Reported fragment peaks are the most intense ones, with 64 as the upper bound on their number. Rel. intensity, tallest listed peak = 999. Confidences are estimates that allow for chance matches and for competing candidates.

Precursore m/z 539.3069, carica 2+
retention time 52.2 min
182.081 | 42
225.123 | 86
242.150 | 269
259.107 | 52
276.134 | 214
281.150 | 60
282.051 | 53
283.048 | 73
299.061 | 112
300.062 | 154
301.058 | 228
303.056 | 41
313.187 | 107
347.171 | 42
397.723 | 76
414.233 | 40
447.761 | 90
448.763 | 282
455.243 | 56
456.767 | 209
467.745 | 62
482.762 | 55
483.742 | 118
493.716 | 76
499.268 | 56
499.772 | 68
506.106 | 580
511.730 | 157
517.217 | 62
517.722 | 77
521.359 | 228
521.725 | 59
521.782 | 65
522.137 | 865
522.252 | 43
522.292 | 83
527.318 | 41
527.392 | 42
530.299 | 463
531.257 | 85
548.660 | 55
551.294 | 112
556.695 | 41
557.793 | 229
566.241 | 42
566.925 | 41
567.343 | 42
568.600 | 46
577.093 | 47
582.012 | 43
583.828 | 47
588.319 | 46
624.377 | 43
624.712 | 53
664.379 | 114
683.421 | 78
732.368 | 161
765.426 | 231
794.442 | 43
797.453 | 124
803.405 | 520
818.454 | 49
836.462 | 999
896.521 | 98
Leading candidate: IQATIRTQF (0.99)
Mods: none | Molecular formula: C48H80N14O14 | Theoretical neutral mass: 1076.5978 Da | Matched intensity: 36%
Marked peaks: 225.123 [b2-17], 242.150 [b2], 276.134 [y2-18], 313.187 [b3], 414.233 [b4], 447.761 [b8-18(2+)], 456.767 [b8(2+)], 482.762 [y8(2+)], 527.318 [b5], 530.299 [precursor-18(2+)], 551.294 [y4], 664.379 [y5], 683.421 [b6], 765.426 [y6], 818.454 [y7-18], 836.462 [y7]

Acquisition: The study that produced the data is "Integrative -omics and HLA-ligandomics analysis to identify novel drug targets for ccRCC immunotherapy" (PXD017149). Sample species: Homo sapiens. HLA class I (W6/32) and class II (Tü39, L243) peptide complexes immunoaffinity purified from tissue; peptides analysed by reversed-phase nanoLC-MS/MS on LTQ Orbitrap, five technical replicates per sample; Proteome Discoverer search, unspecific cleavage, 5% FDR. Conditions of this sample: material: kidney tumor tissue; clinical group: clear cell renal cell carcinoma. Enzyme: none (no digestion step). The mass spectrometer used was LTQ Orbitrap, with CID as the fragmentation method.